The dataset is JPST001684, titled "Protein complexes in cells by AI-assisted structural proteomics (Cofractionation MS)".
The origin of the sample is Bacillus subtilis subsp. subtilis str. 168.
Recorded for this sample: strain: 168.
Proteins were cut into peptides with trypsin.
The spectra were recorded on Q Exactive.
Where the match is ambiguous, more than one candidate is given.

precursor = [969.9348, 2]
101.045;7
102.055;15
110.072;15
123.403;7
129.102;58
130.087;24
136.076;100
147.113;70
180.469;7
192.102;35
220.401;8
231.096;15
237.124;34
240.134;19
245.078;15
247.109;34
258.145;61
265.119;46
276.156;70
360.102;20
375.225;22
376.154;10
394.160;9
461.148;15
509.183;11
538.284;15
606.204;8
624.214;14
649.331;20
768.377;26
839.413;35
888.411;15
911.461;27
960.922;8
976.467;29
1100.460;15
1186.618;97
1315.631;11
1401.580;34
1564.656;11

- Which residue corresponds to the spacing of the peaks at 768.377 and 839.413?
  The peaks are 71.036 apart, matching alanine (A) with residue mass 71.037.

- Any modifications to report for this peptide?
  Modifications to report: none.

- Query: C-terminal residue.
  K = lysine.

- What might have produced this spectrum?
  YTEDDEPLHATEYVEK (0.99)

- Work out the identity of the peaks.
  - 147.11: y1
- 276.16: y2
- 375.23: y3
- 538.28: y4
- 768.38: y6
- 839.41: y7
- 976.47: y8
- 1186.62: y10
- 1315.63: y11
- 888.41: y15 2+
- 265.12: b2
- 394.16: b3
- 509.18: b4
- 624.21: b5
- 1100.46: b9
- 1401.58: b12
- 1564.66: b13
- 129.10: y1-H2O
- 130.09: y1-NH3
- 258.15: y2-H2O
- 649.33: y5-H2O
- 247.11: b2-H2O
- 376.15: b3-H2O
- 606.20: b5-H2O
- 237.12: a2
- 960.92: precursor-H2O 2+
- 231.10: int. TE
- 245.08: int. ED
- 360.10: int. EDD
- 461.15: int. TEDD
- 102.06: imm E
- 110.07: imm H
- 136.08: imm Y

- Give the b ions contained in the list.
  b2, b3, b4, b5, b9, b12 and b13.

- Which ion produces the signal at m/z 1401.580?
  m/z 1401.580 is b12: the first 12 residues (YTEDDEPLHATE), charge 1+.

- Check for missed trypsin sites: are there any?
  No missed cleavages.

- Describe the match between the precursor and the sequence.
  The calculated m/z is 969.9338, so the error is +1.0 ppm.